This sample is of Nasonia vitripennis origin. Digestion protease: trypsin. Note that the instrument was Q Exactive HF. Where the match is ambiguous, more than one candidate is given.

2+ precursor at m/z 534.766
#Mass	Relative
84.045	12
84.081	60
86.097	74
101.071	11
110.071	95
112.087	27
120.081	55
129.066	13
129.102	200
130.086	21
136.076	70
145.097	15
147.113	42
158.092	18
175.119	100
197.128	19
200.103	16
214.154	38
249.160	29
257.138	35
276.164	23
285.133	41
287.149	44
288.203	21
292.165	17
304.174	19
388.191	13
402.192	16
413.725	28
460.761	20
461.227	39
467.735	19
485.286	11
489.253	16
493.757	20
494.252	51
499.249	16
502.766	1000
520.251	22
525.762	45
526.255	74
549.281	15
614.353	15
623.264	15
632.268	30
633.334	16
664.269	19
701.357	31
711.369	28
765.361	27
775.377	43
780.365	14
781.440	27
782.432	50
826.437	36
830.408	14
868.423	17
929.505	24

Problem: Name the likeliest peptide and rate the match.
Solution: FRSELM[Oxidation]NR (0.99)

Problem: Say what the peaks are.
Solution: 84.045 (imm(E-H2O)), 86.097 (imm(L/I)), 112.087 (imm(R-NH3)), 120.081 (imm(F)), 158.092 (y(1)-NH3), 175.119 (y(1)), 287.149 (b(2)-NH3), 304.174 (b(2)), 461.227 (y(7)²⁺), 502.766 (prec-CH4SO²⁺), 520.251 (b(4)), 525.762 (prec-H2O²⁺), 526.255 (prec-NH3²⁺), 549.281 (y(4)), 633.334 (b(5)), 701.357 (y(6)-CH4SO), 765.361 (y(6)), 780.365 (b(6)), 830.408 (b(7)-CH4SO)